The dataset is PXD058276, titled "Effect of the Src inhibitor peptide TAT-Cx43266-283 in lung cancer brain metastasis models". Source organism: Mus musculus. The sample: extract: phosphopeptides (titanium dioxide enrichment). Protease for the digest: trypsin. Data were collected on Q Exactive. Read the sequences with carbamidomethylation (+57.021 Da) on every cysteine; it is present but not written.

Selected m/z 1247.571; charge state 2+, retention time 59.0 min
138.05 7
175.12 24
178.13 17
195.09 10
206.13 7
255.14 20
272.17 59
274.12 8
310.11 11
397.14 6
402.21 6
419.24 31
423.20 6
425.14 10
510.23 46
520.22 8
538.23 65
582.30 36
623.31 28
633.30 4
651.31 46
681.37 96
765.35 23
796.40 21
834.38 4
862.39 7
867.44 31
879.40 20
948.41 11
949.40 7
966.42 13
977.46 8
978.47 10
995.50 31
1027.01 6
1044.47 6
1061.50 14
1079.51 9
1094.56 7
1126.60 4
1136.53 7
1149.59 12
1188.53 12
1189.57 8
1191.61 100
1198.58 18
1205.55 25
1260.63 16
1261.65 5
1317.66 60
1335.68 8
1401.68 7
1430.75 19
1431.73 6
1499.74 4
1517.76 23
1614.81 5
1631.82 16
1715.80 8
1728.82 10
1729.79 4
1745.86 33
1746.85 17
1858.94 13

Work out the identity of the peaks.
mz,ion
175.12,y(1)
272.17,y(2)
419.24,y(3)
582.30,y(4)
681.37,y(5)
796.40,y(6)
867.44,y(7)
995.50,y(8)
1094.56,y(9)
1191.61,y(10)
1729.79,y(15)
538.23,b(5)
651.31,b(6)
765.35,b(7)
879.40,b(8)
966.42,b(9)
1079.51,b(10)
1136.53,b(11)
255.14,y(2)-NH3
402.21,y(3)-NH3
978.47,y(8)-NH3
1260.63,y(11)-H3PO4
1317.66,y(12)-H3PO4
1430.75,y(13)-H3PO4
1517.76,y(14)-H3PO4
1631.82,y(15)-H3PO4
1745.86,y(16)-H3PO4
1858.94,y(17)-H3PO4
1027.01,y(19)-H3PO4^2
520.22,b(5)-H2O
633.30,b(6)-H2O
948.41,b(9)-H2O
949.40,b(9)-NH3
1061.50,b(10)-H2O
1205.55,b(12)-H3PO4
1401.68,b(14)-H3PO4
1715.80,b(17)-H3PO4
510.23,a(5)
623.31,a(6)
1198.58,p-H3PO4^2
195.09,internal GH
310.11,internal DGH
423.20,internal DGHL
425.14,internal DDGH

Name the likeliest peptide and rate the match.
LDDGHLNNSLGS[+79.9663]PVQADVYFPR
Probability correct: 0.99

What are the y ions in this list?
y1, y2, y3, y4, y5, y6, y7, y8, y9, y10 and y15.

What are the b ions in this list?
b5, b6, b7, b8, b9, b10 and b11.

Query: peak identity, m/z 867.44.
Ion y(7) is the peak at m/z 867.44: the last 7 residues (ADVYFPR), charge 1+.

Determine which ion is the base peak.
m/z 1191.61 is assigned as y(10), that is, the last 10 residues (PVQADVYFPR), charge 1+.